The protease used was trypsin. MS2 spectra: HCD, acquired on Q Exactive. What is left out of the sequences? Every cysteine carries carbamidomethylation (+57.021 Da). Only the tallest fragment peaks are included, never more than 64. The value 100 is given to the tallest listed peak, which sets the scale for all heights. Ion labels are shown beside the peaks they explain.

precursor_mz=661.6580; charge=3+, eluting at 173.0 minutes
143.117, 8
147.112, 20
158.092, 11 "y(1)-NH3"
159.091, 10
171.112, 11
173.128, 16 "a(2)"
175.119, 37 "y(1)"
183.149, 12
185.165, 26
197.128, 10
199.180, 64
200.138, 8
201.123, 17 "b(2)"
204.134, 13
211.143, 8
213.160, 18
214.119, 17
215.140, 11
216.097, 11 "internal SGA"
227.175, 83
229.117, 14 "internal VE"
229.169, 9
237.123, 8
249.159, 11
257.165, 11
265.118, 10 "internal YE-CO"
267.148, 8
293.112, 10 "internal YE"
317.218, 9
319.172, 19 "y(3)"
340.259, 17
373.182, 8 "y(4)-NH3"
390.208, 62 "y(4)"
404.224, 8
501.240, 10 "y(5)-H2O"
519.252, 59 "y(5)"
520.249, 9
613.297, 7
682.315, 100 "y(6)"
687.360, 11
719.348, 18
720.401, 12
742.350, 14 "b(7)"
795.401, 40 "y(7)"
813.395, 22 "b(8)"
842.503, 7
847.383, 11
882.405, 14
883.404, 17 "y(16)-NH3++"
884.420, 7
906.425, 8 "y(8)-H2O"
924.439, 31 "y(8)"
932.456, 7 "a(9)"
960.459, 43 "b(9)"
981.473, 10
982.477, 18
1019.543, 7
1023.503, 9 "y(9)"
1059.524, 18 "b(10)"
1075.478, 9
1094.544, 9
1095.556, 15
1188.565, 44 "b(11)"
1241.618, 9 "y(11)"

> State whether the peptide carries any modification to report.
Nope.

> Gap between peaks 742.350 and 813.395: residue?
For a gap of 71.045, the match is alanine (A), with residue mass 71.037.

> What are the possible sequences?
1. LSGAFHEAFVEIYEAGSR (99%)

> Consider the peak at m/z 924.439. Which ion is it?
It is y(8) at m/z 924.439: the last 8 residues (EIYEAGSR), charge 1+.

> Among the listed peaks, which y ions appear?
y1, y3, y4, y5, y6, y7, y8, y9 and y11.

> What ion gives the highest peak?
m/z 682.315 = y(6); the last 6 residues (YEAGSR), charge 1+.

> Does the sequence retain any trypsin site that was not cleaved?
No missed cleavages.